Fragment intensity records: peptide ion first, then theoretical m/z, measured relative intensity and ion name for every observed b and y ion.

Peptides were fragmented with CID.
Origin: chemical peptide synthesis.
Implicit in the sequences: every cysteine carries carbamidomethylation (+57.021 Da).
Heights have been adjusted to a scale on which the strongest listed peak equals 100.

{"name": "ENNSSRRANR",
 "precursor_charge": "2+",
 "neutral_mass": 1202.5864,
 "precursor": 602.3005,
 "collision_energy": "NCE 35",
 "peakList": [[175.119, 6, "y_1"], [244.093, 22, "b_2"], [289.162, 1, "y_2"], [358.136, 4, "b_3"], [360.199, 11, "y_3"], [380.220, 4, "y_6^2"], [445.168, 8, "b_4"], [458.223, 7, "b_8^2"], [532.200, 29, "b_5"], [537.779, 17, "y_9^2"], [672.401, 24, "y_5"], [688.301, 4, "b_6"], [759.433, 7, "y_6"], [844.402, 49, "b_7"], [846.465, 7, "y_7"], [915.439, 4, "b_8"], [960.508, 29, "y_8"], [1029.482, 19, "b_9"], [1074.551, 100, "y_9"]]}

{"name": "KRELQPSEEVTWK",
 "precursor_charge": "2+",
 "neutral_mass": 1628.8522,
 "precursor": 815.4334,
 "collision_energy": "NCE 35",
 "peakList": [[285.203, 3, "b_2"], [333.192, 23, "y_2"], [396.200, 1, "y_6^2"], [414.246, 3, "b_3"], [420.240, 1, "b_7^2"], [434.240, 33, "y_3"], [439.716, 1, "y_7^2"], [484.762, 2, "b_8^2"], [488.243, 1, "y_8^2"], [527.330, 14, "b_4"], [533.308, 20, "y_4"], [549.283, 10, "b_9^2"], [598.817, 13, "b_10^2"], [649.341, 22, "b_11^2"], [655.389, 100, "b_5"], [662.351, 16, "y_5"], [673.335, 1, "y_11^2"], [742.381, 72, "b_12^2"], [751.386, 77, "y_12^2"], [752.441, 10, "b_6"], [791.393, 5, "y_6"], [839.473, 3, "b_7"], [878.425, 3, "y_7"], [968.516, 30, "b_8"], [975.478, 66, "y_8"], [1097.559, 47, "b_9"], [1103.537, 3, "y_9"], [1196.627, 63, "b_10"], [1216.621, 7, "y_10"], [1297.675, 28, "b_11"], [1345.663, 9, "y_11"], [1483.754, 16, "b_12"], [1501.765, 5, "y_12"]]}

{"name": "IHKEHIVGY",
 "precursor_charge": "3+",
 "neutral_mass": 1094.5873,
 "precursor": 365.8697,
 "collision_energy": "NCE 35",
 "peakList": [[182.081, 29, "y_1"], [190.126, 1, "b_3^2"], [239.103, 15, "y_2"], [251.150, 9, "b_2"], [294.661, 1, "y_5^2"], [323.177, 2, "b_5^2"], [338.171, 4, "y_3"], [379.719, 5, "b_6^2"], [423.229, 4, "y_7^2"], [429.253, 32, "b_7^2"], [451.255, 1, "y_4"], [457.764, 100, "b_8^2"], [491.759, 17, "y_8^2"], [508.288, 1, "b_4"], [588.314, 1, "y_5"], [645.347, 1, "b_5"], [717.357, 1, "y_6"], [758.431, 1, "b_6"], [845.452, 1, "y_7"]]}

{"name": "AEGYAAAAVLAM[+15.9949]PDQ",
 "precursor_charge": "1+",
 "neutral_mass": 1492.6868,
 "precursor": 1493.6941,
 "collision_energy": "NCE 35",
 "peakList": [[421.172, 1, "b_4"], [492.209, 1, "b_5"], [506.192, 2, "y_4"], [563.246, 1, "b_6"], [577.229, 1, "y_5"], [634.283, 2, "b_7"], [690.313, 7, "y_6"], [705.320, 4, "b_8"], [789.381, 6, "y_7"], [804.389, 11, "b_9"], [860.418, 4, "y_8"], [917.473, 19, "b_10"], [931.455, 3, "y_9"], [988.510, 27, "b_11"], [1002.492, 2, "y_10"], [1073.530, 2, "y_11"], [1135.545, 100, "b_12"], [1232.598, 1, "b_13"], [1236.593, 1, "y_12"], [1293.614, 2, "y_13"], [1347.625, 5, "b_14"], [1422.657, 1, "y_14"]]}

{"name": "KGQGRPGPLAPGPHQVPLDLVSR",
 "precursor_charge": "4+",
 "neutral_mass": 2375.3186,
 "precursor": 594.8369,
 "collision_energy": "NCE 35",
 "peakList": [[175.119, 1, "y_1"], [176.440, 1, "b_5^3"], [181.113, 1, "y_3^2"], [186.106, 1, "b_4^2"], [186.124, 1, "b_2"], [260.149, 1, "b_8^3"], [262.151, 1, "y_2"], [264.156, 1, "b_5^2"], [295.169, 1, "y_5^2"], [314.182, 1, "b_3"], [321.523, 1, "b_10^3"], [341.193, 1, "b_7^2"], [361.219, 1, "y_3"], [371.204, 1, "b_4"], [372.881, 1, "b_12^3"], [388.556, 1, "y_10^3"], [400.237, 6, "y_7^2"], [405.232, 1, "b_13^3"], [446.262, 1, "b_9^2"], [449.771, 1, "y_8^2"], [450.918, 17, "b_14^3"], [472.265, 1, "y_13^3"], [474.303, 9, "y_4"], [481.780, 4, "b_10^2"], [493.604, 100, "b_15^3"], [495.944, 1, "y_14^3"], [526.627, 75, "b_16^3"], [530.307, 3, "b_11^2"], [533.639, 2, "y_15^3"], [558.817, 7, "b_12^2"], [558.978, 7, "b_17^3"], [582.330, 6, "y_10^2"], [589.330, 4, "y_5"], [607.344, 2, "b_13^2"], [617.348, 2, "y_18^3"], [624.358, 2, "b_6"], [630.857, 1, "y_11^2"], [635.015, 10, "b_19^3"], [659.367, 1, "y_12^2"], [669.381, 1, "y_19^3"], [672.709, 2, "b_20^3"], [675.873, 32, "b_14^2"], [681.379, 1, "b_7"], [688.388, 6, "y_20^3"], [702.414, 3, "y_6"], [705.732, 3, "b_21^3"], [707.894, 5, "y_13^2"], [739.902, 5, "b_15^2"], [743.412, 3, "y_14^2"], [750.082, 55, "y_22^3"], [778.432, 3, "b_8"], [789.437, 12, "b_16^2"], [799.467, 67, "y_7"], [848.481, 1, "y_16^2"], [876.991, 1, "y_17^2"], [891.516, 1, "b_9"], [894.505, 1, "b_18^2"], [898.536, 10, "y_8"], [962.553, 1, "b_10"], [1003.568, 1, "y_19^2"], [1008.560, 1, "b_20^2"], [1026.594, 3, "y_9"], [1059.606, 1, "b_11"], [1116.627, 1, "b_12"], [1124.619, 1, "y_22^2"], [1163.653, 1, "y_10"], [1213.680, 1, "b_13"], [1317.727, 1, "y_12"], [1414.780, 1, "y_13"]]}

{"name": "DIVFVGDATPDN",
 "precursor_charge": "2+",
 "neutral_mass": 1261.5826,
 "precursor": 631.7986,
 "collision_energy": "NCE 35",
 "peakList": [[229.118, 15, "b_2"], [248.088, 7, "y_2"], [328.187, 30, "b_3"], [345.140, 57, "y_3"], [446.188, 37, "y_4"], [475.255, 32, "b_4"], [517.225, 34, "y_5"], [574.324, 100, "b_5"], [689.274, 65, "y_7"], [746.372, 10, "b_7"], [788.342, 46, "y_8"], [817.409, 34, "b_8"], [918.457, 71, "b_9"], [935.411, 40, "y_9"], [1015.509, 5, "b_10"], [1034.479, 13, "y_10"], [1130.536, 20, "b_11"]]}

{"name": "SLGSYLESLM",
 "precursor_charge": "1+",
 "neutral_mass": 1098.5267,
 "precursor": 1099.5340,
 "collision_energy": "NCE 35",
 "peakList": [[345.177, 1, "b_4"], [350.174, 1, "y_3"], [479.217, 2, "y_4"], [508.240, 4, "b_5"], [592.301, 11, "y_5"], [621.324, 13, "b_6"], [750.367, 48, "b_7"], [755.364, 4, "y_6"], [837.399, 31, "b_8"], [842.396, 1, "y_7"], [899.418, 7, "y_8"], [950.483, 100, "b_9"], [1012.502, 1, "y_9"]]}

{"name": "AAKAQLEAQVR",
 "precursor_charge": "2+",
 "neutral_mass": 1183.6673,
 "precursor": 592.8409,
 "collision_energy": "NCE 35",
 "peakList": [[175.119, 3, "y_1"], [271.176, 8, "b_3"], [274.187, 6, "y_2"], [292.182, 1, "b_6^2"], [342.214, 27, "b_4"], [358.208, 1, "y_6^2"], [392.222, 1, "b_8^2"], [402.246, 9, "y_3"], [422.238, 1, "y_7^2"], [456.251, 2, "b_9^2"], [470.272, 15, "b_5"], [473.283, 32, "y_4"], [521.804, 100, "y_9^2"], [557.322, 15, "y_10^2"], [583.356, 81, "b_6"], [602.326, 36, "y_5"], [712.399, 13, "b_7"], [715.410, 52, "y_6"], [783.436, 5, "b_8"], [843.468, 61, "y_7"], [911.495, 6, "b_9"], [914.505, 88, "y_8"], [1010.563, 10, "b_10"], [1042.600, 2, "y_9"], [1113.637, 1, "y_10"]]}

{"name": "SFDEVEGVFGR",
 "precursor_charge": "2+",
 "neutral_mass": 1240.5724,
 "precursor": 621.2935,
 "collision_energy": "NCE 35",
 "peakList": [[175.119, 1, "y_1"], [232.140, 14, "y_2"], [235.108, 10, "b_2"], [268.153, 1, "y_5^2"], [350.135, 10, "b_3"], [379.209, 97, "y_3"], [382.208, 1, "y_7^2"], [446.730, 1, "y_8^2"], [478.277, 12, "y_4"], [479.177, 19, "b_4"], [504.243, 5, "y_9^2"], [535.299, 75, "y_5"], [577.777, 2, "y_10^2"], [578.246, 42, "b_5"], [664.341, 100, "y_6"], [707.288, 34, "b_6"], [763.410, 37, "y_7"], [764.310, 18, "b_7"], [863.378, 65, "b_8"], [892.452, 13, "y_8"], [1007.479, 51, "y_9"], [1010.447, 23, "b_9"], [1067.468, 5, "b_10"], [1154.548, 1, "y_10"]]}

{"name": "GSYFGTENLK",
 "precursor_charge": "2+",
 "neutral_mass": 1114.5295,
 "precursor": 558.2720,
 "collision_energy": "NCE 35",
 "peakList": [[260.197, 3, "y_2"], [308.124, 14, "b_3"], [374.240, 9, "y_3"], [404.714, 2, "y_7^2"], [455.193, 34, "b_4"], [486.245, 63, "y_8^2"], [503.282, 11, "y_4"], [512.214, 7, "b_5"], [529.761, 2, "y_9^2"], [604.330, 13, "y_5"], [613.262, 4, "b_6"], [661.352, 100, "y_6"], [742.304, 4, "b_7"], [808.420, 61, "y_7"], [856.347, 3, "b_8"], [969.431, 10, "b_9"], [971.483, 6, "y_8"]]}

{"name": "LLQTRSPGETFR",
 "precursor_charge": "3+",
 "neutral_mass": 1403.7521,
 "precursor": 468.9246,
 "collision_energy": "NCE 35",
 "peakList": [[161.597, 1, "y_2^2"], [175.119, 1, "y_1"], [212.121, 1, "y_3^2"], [227.175, 10, "b_2"], [276.642, 1, "y_4^2"], [306.695, 1, "b_5^2"], [322.187, 1, "y_2"], [350.211, 1, "b_6^2"], [353.680, 3, "y_6^2"], [355.234, 2, "b_3"], [397.196, 1, "y_7^2"], [398.737, 1, "b_7^2"], [423.235, 1, "y_3"], [427.248, 1, "b_8^2"], [456.282, 1, "b_4"], [475.246, 1, "y_8^2"], [491.769, 1, "b_9^2"], [525.770, 19, "y_9^2"], [552.278, 1, "y_4"], [589.799, 100, "y_10^2"], [609.299, 1, "y_5"], [612.383, 1, "b_5"], [615.828, 1, "b_11^2"], [646.341, 7, "y_11^2"], [699.415, 1, "b_6"], [706.352, 2, "y_6"], [793.384, 1, "y_7"], [853.489, 1, "b_8"], [949.485, 1, "y_8"]]}

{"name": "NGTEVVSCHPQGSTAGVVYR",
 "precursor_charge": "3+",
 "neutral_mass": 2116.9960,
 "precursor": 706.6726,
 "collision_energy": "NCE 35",
 "peakList": [[273.119, 3, "b_3"], [297.174, 1, "y_5^2"], [332.692, 1, "y_6^2"], [338.182, 1, "y_2"], [383.216, 1, "y_7^2"], [402.162, 5, "b_4"], [437.251, 3, "y_3"], [455.243, 1, "y_9^2"], [492.714, 1, "b_9^2"], [501.230, 8, "b_5"], [519.272, 1, "y_10^2"], [536.319, 2, "y_4"], [541.240, 1, "b_10^2"], [567.799, 14, "y_11^2"], [593.341, 5, "y_5"], [600.299, 7, "b_6"], [605.269, 2, "b_11^2"], [633.780, 1, "b_12^2"], [636.328, 11, "y_12^2"], [664.378, 5, "y_6"], [677.296, 2, "b_13^2"], [687.331, 4, "b_7"], [716.344, 15, "y_13^2"], [727.820, 1, "b_14^2"], [759.860, 100, "y_14^2"], [763.339, 1, "b_15^2"], [765.425, 2, "y_7"], [791.849, 2, "b_16^2"], [841.384, 1, "b_17^2"], [847.361, 1, "b_8"], [852.457, 1, "y_8"], [890.918, 1, "b_18^2"], [909.479, 3, "y_9"], [984.420, 2, "b_9"], [1002.484, 1, "y_19^2"], [1037.537, 1, "y_10"], [1081.473, 1, "b_10"], [1134.590, 4, "y_11"], [1266.553, 1, "b_12"], [1271.649, 1, "y_12"], [1353.585, 1, "b_13"]]}